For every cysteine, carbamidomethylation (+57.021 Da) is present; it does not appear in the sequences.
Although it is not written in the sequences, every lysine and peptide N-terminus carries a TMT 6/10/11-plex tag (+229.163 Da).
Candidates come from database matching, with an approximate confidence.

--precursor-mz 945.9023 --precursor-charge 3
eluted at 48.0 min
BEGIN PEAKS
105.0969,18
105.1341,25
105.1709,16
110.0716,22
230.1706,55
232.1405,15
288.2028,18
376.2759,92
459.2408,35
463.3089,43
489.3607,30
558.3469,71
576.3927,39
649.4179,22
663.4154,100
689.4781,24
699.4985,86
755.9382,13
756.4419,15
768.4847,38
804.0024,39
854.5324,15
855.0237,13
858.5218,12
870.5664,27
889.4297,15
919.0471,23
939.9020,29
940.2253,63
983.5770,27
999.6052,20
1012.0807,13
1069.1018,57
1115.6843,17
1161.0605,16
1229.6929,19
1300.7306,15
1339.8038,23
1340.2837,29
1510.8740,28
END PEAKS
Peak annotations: 376.2759 is y1 | 489.3607 is y2 | 699.4985 is y4 | 870.5664 is y6 | 999.6052 is y7 | 1229.6929 is y9 | 1300.7306 is y10 | 1510.8740 is y12 | 755.9382 is y12^2 | 459.2408 is b2 | 1115.6843 is b6 | 558.3469 is b6^2 | 663.4154 is b8^2 | 768.4847 is b10^2 | 804.0024 is b11^2 | 854.5324 is b12^2 | 919.0471 is b13^2 | 983.5770 is b14^2 | 1012.0807 is b15^2 | 1069.1018 is b16^2 | 939.9020 is parent-H2O^3 | 940.2253 is parent-NH3^3 | 230.1706 is cleaved tag | 756.4419 is y12^2 isotope
Peptide matches:
1. NDVSLKPLPLATEEGNPLLK, probability 0.99
Modified residues: only the fixed ones
Theoretical neutral mass: 2834.6726 Da
Error: +4.4 ppm
Share of listed intensity explained: 73%
Backbone bonds with an ion: 12 of 19
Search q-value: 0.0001

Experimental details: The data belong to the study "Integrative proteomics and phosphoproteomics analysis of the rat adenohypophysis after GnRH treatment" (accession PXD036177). Sample organism: Rattus norvegicus. Enzymatic digestion was performed using trypsin. Acquisition: HCD on Q Exactive HF.